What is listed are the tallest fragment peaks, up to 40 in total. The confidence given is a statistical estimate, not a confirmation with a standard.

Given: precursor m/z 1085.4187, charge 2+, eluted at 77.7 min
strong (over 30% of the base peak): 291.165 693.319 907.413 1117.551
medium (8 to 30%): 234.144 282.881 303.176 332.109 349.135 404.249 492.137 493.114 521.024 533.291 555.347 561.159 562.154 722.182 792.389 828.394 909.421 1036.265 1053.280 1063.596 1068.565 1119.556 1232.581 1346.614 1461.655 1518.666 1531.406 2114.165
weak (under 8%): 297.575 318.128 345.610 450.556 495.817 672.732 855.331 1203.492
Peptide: DTDC[Carbamidomethyl]C[Carbamidomethyl]GDNDPIDVC[Carbamidomethyl]EIGSK
Conf.: near certain
PTMs: carbamidomethylation on C4, carbamidomethylation on C5 and carbamidomethylation on C14
Monoisotopic mass: 2168.8296 Da
Bond coverage: 14 of 18
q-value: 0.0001
From protein: inorganic diphosphatase (PPA1, A0A671XX14)
Protein's organism: Sparus aurata
Measured neutral mass: 2168.823 Da
Residues the ladder does not order: D1-D3, P10-I11, S18-K19
Explained peaks: {"y10+": 1117.551, "y6+": 693.319, "y8+": 907.413, "y3+": 291.165, "y4+": 404.249, "y7+": 792.389, "y14+": 1518.666, "y11+": 1232.581, "y5+": 533.291, "y12+": 1346.614, "b9+": 1053.280, "b4+": 492.137, "b9-NH3+": 1036.265, "y2+": 234.144, "internal-DC[Carbamidomethyl]C[Carbamidomethyl]G": 493.114, "y13+": 1461.655, "b3+": 332.109}

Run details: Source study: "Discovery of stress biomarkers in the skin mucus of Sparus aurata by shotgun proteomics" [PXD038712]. The sample derives from Sparus aurata. Sample details: material: skin mucus; treatment: hypoxia. The proteins had been digested by trypsin. For these measurements the instrument was Q Exactive.